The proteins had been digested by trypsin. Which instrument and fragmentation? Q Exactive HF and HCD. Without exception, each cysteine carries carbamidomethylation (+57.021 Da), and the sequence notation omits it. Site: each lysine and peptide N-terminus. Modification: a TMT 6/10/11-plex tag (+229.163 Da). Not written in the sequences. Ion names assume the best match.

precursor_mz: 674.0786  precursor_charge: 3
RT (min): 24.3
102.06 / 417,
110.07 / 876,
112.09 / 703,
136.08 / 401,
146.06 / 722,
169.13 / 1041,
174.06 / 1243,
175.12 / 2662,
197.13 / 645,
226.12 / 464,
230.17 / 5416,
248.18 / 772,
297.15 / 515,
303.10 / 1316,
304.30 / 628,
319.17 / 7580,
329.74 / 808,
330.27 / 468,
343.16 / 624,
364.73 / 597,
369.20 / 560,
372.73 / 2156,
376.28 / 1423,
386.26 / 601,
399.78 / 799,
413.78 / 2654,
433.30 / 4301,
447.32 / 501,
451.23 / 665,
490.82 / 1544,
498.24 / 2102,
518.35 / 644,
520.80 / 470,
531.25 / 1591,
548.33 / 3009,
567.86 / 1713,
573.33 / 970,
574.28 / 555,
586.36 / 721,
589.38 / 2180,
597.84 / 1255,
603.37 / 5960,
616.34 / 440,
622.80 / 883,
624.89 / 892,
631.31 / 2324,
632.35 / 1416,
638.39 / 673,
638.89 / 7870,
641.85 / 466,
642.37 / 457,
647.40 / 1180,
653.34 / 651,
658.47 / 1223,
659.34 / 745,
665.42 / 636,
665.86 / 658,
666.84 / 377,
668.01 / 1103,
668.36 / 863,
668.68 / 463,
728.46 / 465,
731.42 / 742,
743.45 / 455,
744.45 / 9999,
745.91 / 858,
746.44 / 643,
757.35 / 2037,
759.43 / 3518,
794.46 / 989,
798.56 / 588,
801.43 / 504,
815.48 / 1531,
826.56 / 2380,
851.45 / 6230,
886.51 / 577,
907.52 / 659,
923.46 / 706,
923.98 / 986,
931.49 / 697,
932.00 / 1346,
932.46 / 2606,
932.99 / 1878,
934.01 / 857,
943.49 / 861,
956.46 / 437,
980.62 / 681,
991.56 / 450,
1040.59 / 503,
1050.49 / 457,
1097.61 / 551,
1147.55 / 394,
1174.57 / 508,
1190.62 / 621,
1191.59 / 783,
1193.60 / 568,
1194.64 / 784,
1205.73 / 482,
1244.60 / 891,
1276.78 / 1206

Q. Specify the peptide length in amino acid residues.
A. It has 15 residues.

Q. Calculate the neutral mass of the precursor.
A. 2019.214 Da, which is the difference m/z − 1.00728 multiplied by 3.

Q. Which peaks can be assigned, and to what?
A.
226.12  internal APG
230.17  whole tag
297.15  internal PGAA
329.74  b2++
372.73  y5++
376.28  y1+
413.78  b4++
433.30  y2+
451.23  internal PGPGAA
490.82  b6++
520.80  y9++
548.33  y3+
567.86  b8++
597.84  y11++
603.37  b9++
638.89  b10++
647.40  y4+
658.47  b2+
744.45  y5+
794.46  b13++
798.56  a4+
815.48  y6+
826.56  b4+
886.51  y7+
980.62  b6+
1040.59  y9+
1097.61  y10+
1205.73  b9+
1276.78  b10+

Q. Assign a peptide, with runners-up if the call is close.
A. AKPAPGPGAAPVDGK 99%
Probably co-isolated: YMIVDEGHR (2+), giving y1+ 175.12, y3+ 369.20, y4+ 498.24, b5+ 851.45, y8+ 956.46, b8+ 1174.57